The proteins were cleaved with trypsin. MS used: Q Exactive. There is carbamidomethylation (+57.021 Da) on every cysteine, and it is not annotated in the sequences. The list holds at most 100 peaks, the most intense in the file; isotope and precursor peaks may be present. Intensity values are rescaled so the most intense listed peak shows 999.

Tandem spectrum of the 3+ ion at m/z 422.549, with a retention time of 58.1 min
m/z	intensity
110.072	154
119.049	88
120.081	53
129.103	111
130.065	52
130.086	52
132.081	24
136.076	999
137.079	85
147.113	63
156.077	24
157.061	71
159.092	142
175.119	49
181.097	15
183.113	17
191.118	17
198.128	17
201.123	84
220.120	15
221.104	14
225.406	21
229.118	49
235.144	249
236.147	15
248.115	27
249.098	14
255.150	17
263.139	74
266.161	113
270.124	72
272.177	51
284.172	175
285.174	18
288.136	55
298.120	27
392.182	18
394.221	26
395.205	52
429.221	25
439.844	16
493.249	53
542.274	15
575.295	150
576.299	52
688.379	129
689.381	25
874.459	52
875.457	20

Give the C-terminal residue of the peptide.
K, lysine.

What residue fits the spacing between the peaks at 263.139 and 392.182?
Measured gap 129.043 versus residue mass 129.043: a match to glutamate (E).

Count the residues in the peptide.
Length: 9 residues.

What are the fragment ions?
y1+ at 147.113, y2+ at 284.172, y4+ at 575.295, y5+ at 688.379, y6+ at 874.459, b2+ at 263.139, b3+ at 392.182, y1-H2O+ at 129.103, y1-NH3+ at 130.086, y2-H2O+ at 266.161, y3-H2O+ at 394.221, y3-NH3+ at 395.205, y6-NH3++ at 429.221, y7-H2O++ at 493.249, a2+ at 235.144, int. VE-CO at 201.123, int. VE at 229.118, int. LYQH at 542.274, immonium H at 110.072, immonium Y at 136.076, immonium W at 159.092, immonium Y M+1 at 137.079, a2+ M+1 at 236.147, y2+ M+1 at 285.174, y4+ M+1 at 576.299, y5+ M+1 at 689.381, y6+ M+1 at 875.457

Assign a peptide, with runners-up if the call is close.
YVEWLYQHK (99%)

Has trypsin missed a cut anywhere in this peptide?
Zero missed sites.

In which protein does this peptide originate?
Glucose-6-phosphate isomerase (A0A3Q7G7S9), residues 84 to 92.

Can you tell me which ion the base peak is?
m/z 136.076, ion immonium Y, the immonium ion of tyrosine.